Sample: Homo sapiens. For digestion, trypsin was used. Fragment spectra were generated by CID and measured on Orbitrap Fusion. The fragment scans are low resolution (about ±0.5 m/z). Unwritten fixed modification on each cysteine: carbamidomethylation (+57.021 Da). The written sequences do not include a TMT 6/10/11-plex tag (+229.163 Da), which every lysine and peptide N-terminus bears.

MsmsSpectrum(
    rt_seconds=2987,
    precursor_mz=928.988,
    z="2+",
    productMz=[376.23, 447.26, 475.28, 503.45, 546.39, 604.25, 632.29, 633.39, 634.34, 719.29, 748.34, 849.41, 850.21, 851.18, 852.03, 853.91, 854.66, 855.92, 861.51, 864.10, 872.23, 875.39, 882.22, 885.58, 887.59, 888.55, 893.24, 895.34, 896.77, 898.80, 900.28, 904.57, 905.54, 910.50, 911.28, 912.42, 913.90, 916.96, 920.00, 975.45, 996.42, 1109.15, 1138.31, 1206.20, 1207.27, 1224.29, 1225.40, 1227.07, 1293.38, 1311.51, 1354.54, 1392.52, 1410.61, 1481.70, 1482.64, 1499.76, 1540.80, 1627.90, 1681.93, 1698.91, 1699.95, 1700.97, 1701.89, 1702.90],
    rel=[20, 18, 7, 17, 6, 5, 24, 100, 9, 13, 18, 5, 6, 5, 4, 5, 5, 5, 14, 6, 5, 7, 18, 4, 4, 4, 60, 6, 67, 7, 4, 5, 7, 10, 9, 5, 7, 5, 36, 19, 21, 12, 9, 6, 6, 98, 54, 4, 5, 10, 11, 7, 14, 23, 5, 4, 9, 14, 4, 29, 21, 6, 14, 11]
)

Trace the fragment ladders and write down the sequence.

At charge 2+, a precursor m/z of 928.988 gives a neutral mass of 1855.961 Da.

Series: y; read from: C-terminus; start: water plus a proton (19.018):
y1 376.23: +357.21 = K(+229.16)
y2 447.26: +71.03 = A
y3 546.39: +99.13 = V
y4 633.39: +87.00 = S
y5 748.34: +114.95 = D
y6 861.51: +113.17 = L/I
y7 975.45: +113.94 = N
y8 1138.31: +162.86 = Y
y10 1354.54: +216.23 = tentatively D + T, or E + S, order unknown
y? 1540.80: +186.26 = tentatively W, or A + D, or E + G, or S + V, order unknown
Last y ion to whole peptide (MH+): 316.17 = S with the terminal +229.16

b ions: N-terminus first, starting mass one proton (1.007):
b? 503.45: +502.44 = tentatively C(+57.02) + L/I, or S + W, after taking off the terminal +229.16, order unknown
b? 632.29: +128.84 = E
b? 719.29: +87.00 = S
b? 882.22: +162.93 = Y
b? 996.42: +114.20 = N
b? 1224.29: +227.87 = tentatively D + L/I, or E + V, or M + P, or N + N, order unknown
b? 1311.51: +87.22 = S
b? 1410.61: +99.10 = V
b? 1481.70: +71.09 = A
Last b ion to MH+ minus water: 357.26 = K(+229.16)

So far the sequence reads S[186.26]ESYNLDSVAK, with masses in place of the unread parts. L stands for leucine or isoleucine, which have the same mass.

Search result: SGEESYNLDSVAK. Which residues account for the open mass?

GE accounts for the 186.26 gap (calc. 186.064).
Calculated mass 1855.957 Da; observed 1855.961 Da.

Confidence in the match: 0.99
Explained peaks: {"633.39": "y_4", "1224.29": "b_9", "1225.40": "b_9 M+1", "920.00": "precursor-H2O++", "632.29": "b_4", "1481.70": "b_12", "996.42": "b_7", "376.23": "y_1", "975.45": "y_7", "447.26": "y_2", "748.34": "y_5", "882.22": "b_6", "503.45": "b_3", "1410.61": "b_11", "861.51": "y_6", "719.29": "b_5", "1354.54": "y_10", "1311.51": "b_10", "1138.31": "y_8", "634.34": "y_4 M+1", "1540.80": "y_12", "1392.52": "b_11-H2O", "475.28": "a_3", "546.39": "y_3", "1482.64": "b_12 M+1"}